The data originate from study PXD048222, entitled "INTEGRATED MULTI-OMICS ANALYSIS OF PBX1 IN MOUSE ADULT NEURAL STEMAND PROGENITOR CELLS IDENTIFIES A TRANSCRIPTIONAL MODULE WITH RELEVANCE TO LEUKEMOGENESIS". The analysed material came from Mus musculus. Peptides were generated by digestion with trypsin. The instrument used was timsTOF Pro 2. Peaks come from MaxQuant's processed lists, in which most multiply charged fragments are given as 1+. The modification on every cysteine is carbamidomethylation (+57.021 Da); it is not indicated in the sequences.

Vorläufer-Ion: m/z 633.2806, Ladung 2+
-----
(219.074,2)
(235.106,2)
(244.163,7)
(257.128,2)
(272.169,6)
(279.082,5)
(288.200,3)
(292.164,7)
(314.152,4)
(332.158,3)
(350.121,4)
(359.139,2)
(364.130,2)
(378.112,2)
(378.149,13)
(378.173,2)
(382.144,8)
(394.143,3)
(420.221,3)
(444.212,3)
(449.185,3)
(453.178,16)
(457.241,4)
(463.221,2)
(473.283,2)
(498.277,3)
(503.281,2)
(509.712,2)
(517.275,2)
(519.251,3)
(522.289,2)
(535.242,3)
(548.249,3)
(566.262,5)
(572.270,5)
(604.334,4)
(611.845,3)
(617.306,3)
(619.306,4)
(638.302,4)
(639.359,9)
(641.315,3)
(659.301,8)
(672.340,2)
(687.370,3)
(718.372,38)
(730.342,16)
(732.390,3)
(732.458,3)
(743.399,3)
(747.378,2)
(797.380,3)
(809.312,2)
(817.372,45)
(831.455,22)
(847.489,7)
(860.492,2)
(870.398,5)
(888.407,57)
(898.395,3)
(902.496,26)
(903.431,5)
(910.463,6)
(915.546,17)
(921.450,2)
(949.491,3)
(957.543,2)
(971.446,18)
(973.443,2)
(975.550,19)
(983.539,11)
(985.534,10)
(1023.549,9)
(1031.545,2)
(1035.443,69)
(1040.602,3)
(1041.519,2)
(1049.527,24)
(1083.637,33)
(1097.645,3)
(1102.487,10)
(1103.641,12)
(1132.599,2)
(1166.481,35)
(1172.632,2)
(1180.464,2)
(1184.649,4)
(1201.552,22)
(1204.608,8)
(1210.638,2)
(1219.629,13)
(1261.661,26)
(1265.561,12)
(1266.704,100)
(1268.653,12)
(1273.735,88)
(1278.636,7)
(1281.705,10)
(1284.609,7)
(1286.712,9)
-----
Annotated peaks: 457.241 (y3); 572.270 (y4); 659.301 (y5); 730.342 (y6); 817.372 (y7); 888.407 (y8); 1035.443 (y9); 1166.481 (y10); 378.149 (b3); 449.185 (b4); 809.312 (b8); 870.398 (y8-H2O); 971.446 (y9-CH4SO); 509.712 (y9-NH3 2+); 1102.487 (y10-CH4SO); 314.152 (b3-CH4SO); 350.121 (int MM[Oxidation]A)
Peptide matches:
#1 VMM[Oxidation]ASASDYFK (prob. 99%)
Formula: C55H84N12O18S2 | Calculated monoisotopic mass: 1264.5468 Da | Precursor error: -0.1 ppm | Matched intensity: 29% | Cleavages seen: 8 of 10 | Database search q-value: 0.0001 | From protein: Kelch-like protein 13 (Klhl13, Q80TF4)